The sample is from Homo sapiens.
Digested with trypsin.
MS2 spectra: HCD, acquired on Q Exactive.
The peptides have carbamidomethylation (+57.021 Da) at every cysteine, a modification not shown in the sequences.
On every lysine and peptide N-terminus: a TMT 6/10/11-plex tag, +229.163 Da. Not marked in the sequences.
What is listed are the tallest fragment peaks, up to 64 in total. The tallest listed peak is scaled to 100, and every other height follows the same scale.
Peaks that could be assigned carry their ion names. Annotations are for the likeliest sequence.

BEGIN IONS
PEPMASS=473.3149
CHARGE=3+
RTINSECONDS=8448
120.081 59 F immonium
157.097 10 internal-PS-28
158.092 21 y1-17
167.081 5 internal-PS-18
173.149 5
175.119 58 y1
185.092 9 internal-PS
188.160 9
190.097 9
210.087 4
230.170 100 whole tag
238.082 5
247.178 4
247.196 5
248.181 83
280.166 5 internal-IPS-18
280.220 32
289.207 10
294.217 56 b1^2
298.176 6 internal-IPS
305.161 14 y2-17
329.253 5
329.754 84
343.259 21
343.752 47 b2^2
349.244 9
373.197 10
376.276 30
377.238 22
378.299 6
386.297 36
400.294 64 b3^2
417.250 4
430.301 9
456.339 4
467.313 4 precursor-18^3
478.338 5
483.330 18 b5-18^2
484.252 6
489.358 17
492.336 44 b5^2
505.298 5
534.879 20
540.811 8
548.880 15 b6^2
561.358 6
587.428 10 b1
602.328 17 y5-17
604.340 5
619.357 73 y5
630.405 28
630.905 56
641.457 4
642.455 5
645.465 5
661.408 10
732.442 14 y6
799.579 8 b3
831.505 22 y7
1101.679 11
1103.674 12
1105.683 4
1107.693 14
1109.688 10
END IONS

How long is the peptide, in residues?
8 residues long.

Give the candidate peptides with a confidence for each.
1. KVIPSLFR [99%]